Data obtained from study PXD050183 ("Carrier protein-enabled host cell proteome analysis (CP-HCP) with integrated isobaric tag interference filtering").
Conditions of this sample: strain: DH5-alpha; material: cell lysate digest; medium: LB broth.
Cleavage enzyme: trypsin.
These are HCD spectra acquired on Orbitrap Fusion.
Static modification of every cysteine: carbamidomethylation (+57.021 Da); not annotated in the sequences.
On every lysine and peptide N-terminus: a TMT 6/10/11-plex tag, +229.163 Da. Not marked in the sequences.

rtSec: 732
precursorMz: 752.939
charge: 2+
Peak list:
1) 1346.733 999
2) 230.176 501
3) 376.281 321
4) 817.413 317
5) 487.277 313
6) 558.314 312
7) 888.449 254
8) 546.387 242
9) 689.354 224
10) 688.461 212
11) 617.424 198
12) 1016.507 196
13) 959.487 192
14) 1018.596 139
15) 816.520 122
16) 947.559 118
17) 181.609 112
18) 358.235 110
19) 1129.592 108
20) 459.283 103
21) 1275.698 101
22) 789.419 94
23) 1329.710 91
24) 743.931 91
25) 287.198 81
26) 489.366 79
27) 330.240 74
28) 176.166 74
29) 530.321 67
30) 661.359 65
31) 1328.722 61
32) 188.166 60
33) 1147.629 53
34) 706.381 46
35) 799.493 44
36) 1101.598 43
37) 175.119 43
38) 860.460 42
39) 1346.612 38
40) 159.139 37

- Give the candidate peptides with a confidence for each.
  GAEAMQAAGLK
Estimated confidence: firm

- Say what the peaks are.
  b1: 287.198
a2: 330.240
b2: 358.235
y1: 376.281
a3: 459.283
b3: 487.277
y2: 489.366
a4: 530.321
y3: 546.387
b4: 558.314
y4: 617.424
a5: 661.359
y5: 688.461
b5: 689.354
p-H2O++: 743.931
a6: 789.419
y6-NH3: 799.493
y6: 816.520
b6: 817.413
a7: 860.460
b7: 888.449
y7: 947.559
b8: 959.487
b9: 1016.507
y8: 1018.596
a10: 1101.598
b10: 1129.592
y9: 1147.629